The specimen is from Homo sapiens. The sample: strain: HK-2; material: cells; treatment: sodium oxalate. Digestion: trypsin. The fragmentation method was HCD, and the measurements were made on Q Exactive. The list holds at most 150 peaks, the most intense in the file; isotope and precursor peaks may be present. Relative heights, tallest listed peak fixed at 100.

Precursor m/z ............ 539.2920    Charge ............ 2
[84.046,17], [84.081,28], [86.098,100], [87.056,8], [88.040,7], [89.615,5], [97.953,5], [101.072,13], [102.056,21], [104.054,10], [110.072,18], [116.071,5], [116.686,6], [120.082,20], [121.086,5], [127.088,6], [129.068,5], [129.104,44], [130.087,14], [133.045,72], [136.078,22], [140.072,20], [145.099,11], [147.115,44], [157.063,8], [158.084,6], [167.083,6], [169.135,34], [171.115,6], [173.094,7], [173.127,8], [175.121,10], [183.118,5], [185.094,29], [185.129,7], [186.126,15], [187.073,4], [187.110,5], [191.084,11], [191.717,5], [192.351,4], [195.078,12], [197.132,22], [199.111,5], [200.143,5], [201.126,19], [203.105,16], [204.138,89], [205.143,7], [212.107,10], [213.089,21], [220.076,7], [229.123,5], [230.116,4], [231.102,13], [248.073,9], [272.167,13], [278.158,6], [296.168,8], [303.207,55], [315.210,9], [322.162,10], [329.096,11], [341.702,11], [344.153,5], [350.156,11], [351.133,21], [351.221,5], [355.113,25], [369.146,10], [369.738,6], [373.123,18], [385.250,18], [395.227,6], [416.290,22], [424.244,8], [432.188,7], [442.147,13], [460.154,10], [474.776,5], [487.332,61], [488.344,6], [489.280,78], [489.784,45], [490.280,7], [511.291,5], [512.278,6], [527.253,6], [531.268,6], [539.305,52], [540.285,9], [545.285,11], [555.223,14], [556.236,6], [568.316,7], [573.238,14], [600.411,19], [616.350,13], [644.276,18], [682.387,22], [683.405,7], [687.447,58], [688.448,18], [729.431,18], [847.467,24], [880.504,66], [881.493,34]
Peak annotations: 84.046 = imm E-H2O; 84.081 = imm K-NH3; 86.098 = imm L/I; 102.056 = a1; 129.104 = y1-H2O; 130.087 = y1-NH3; 133.045 = imm C(cam); 147.115 = y1; 186.126 = y2-H2O; 187.110 = y2-NH3; 203.105 = a2; 204.138 = y2; 205.143 = y2 iso1; 213.089 = b2-H2O; 231.102 = b2; 303.207 = y3; 373.123 = b3-H2O; 385.250 = SIAL internal; 416.290 = y4; 424.244 = y8++; 460.154 = b4-H2O; 474.776 = y9++; 487.332 = y5; 573.238 = b5-H2O; 600.411 = y6; 644.276 = b6-H2O; 687.447 = y7; 688.448 = y7 iso1; 847.467 = y8
Rank 1: ETC[+57.0215]SIALVGK
Confidence in the match: secure
Modifications: carbamidomethylation on C3
Formula: C45H80N12O16S
Theoretical neutral mass: 1076.5536 Da
Bonds covered: 9 of 9
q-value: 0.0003
From protein: CTP synthase 1 (CTPS1, P17812)
Observed mass: 1076.569 Da
Specificity: one end was not made by the enzyme
Order taken from the database: none